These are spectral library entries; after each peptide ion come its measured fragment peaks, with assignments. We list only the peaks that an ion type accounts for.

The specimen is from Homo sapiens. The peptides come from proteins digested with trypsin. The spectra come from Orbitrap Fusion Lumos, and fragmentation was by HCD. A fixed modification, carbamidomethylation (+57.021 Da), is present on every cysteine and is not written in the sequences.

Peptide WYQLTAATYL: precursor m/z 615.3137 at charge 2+
[132.101,0.12] (y1)
[136.075,1.00] (immonium Y)
[159.091,0.11] (immonium W)
[237.123,0.17] (internal-TY-CO)
[265.118,0.13] (internal-TY)
[295.165,0.38] (y2)
[322.154,0.13] (a2)
[478.208,0.09] (b3)
[745.366,0.08] (b6-H2O)
[763.376,0.11] (b6)
[834.415,0.06] (b7)
[917.452,0.12] (b8-H2O)
How sure: 0.99

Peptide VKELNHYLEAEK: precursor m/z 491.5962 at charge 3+
[110.071,0.08] (immonium H)
[129.102,1.00] (y1-H2O)
[130.086,0.10] (y1-NH3)
[136.075,0.13] (immonium Y)
[147.112,0.19] (y1)
[228.170,0.08] (b2)
[258.145,0.08] (y2-H2O)
[276.155,0.06] (y2)
[347.193,0.12] (y3)
[361.203,0.06] (b6^2+)
[445.224,0.09] (y7^2+)
[458.573,0.14] (y11^3+)
[476.234,0.11] (y4)
[485.922,0.09] (p-NH3^3+)
[502.246,0.11] (y8^2+)
[558.788,0.10] (y9^2+)
[589.319,0.25] (y5)
[614.304,0.43] (y10-H2O^2+)
[623.309,0.63] (y10^2+)
[678.844,0.12] (y11-NH3^2+)
[687.356,0.57] (y11^2+)
[721.399,0.08] (b6)
[752.382,0.27] (y6)
[889.441,0.10] (y7)
[1003.484,0.08] (y8)
[1227.601,0.05] (y10-H2O)
How sure: 0.99

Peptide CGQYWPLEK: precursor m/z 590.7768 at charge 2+
[129.102,0.92] (y1-H2O)
[130.086,0.08] (y1-NH3)
[133.042,0.19] (a1)
[136.075,0.21] (immonium Y)
[147.112,0.22] (y1)
[159.091,0.08] (immonium W)
[183.148,0.23] (internal-PL-CO)
[211.143,0.14] (internal-PL)
[218.059,0.17] (b2)
[258.144,0.14] (y2-H2O)
[276.154,0.14] (y2)
[329.091,0.14] (b3-NH3)
[340.186,0.13] (internal-PLE)
[346.117,0.35] (b3)
[486.291,1.00] (y4)
[509.180,0.14] (b4)
[581.772,0.14] (p-H2O^2+)
[582.263,0.11] (p-NH3^2+)
[672.371,0.28] (y5)
[835.435,0.36] (y6)
[946.470,0.12] (y7-NH3)
[963.494,0.14] (y7)
[1020.517,0.13] (y8)
How sure: 0.99